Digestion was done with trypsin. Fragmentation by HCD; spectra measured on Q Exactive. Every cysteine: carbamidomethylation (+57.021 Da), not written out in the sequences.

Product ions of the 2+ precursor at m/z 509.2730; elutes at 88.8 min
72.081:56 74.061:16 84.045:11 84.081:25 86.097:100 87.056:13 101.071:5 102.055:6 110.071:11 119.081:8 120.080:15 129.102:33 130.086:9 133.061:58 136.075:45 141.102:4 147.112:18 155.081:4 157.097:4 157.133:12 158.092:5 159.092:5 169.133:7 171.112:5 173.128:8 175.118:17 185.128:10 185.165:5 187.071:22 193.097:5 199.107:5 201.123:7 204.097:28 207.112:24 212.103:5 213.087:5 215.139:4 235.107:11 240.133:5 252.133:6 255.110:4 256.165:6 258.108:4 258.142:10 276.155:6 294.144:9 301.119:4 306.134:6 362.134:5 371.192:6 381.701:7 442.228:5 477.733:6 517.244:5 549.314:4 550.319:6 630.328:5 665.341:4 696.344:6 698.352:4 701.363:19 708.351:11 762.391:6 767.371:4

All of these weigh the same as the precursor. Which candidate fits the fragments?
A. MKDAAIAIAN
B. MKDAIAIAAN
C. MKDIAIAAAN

A fits best. Looking at matched b and y ions, we get 5 for A, 3 for B and 2 for C.

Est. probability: 99%
Identified fragments: immonium K-NH3 84.08 | immonium L/I 86.10 | immonium N 87.06 | y1 133.06 | y2-NH3 187.07 | y2 204.10 | internal AAI 256.17 | internal DAA 258.11 | y4-NH3 371.19 | b5 517.24 | b6 630.33 | b7 701.36